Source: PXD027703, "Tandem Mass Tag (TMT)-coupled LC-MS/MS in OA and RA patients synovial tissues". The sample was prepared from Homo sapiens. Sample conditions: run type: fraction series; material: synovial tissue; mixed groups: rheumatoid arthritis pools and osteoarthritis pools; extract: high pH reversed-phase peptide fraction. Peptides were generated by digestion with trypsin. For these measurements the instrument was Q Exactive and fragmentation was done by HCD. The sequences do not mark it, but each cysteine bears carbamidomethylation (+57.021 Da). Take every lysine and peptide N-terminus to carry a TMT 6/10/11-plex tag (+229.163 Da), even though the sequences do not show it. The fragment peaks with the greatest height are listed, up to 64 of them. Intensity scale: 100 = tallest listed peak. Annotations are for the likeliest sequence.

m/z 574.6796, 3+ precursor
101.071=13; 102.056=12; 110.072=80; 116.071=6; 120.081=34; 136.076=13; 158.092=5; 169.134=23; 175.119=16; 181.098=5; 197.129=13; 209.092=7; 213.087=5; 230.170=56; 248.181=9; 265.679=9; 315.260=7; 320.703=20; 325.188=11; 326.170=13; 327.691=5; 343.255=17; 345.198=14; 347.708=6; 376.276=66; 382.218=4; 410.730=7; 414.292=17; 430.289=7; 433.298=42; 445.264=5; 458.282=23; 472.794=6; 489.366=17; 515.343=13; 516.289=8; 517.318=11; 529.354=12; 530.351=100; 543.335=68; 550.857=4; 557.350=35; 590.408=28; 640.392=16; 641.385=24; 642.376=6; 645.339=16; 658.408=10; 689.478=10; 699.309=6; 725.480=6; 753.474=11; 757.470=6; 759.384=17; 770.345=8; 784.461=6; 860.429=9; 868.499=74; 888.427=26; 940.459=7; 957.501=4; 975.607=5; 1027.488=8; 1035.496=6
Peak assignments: 376.276 -> y1 +K | 433.298 -> y2 +G | 530.351 -> y3 +P | 265.679 -> y3++ | 658.408 -> y4 +Q | 757.470 -> y5 +V | 343.255 -> b1 +L | 414.292 -> b2 +A | 543.335 -> b3 +E | 640.392 -> b4 +P | 753.474 -> b5 +L | 868.499 -> b6 +D | 641.385 -> y4-NH3 | 315.260 -> a1 | 515.343 -> a3 | 725.480 -> a5 | 169.134 -> internal PV-CO | 197.129 -> internal PV | 213.087 -> internal DP | 325.188 -> internal PVQ | 326.170 -> internal PLD | 101.071 -> immonium Q | 102.056 -> immonium E | 230.170 -> intact tag
Candidate sequences:
1) LAEPLDPVQPGK: 0.99
Modified residues: only the fixed ones
Molecular formula: C73[13C]8H134N16[15N]2O22
Precursor mass error: +2.4 ppm
Protein match: Cytoplasmic aconitate hydratase (ACO1, P21399)
Position in protein: 8-19
Precursor neutral mass: 1721.017 Da
Cleavage: one end was not made by the enzyme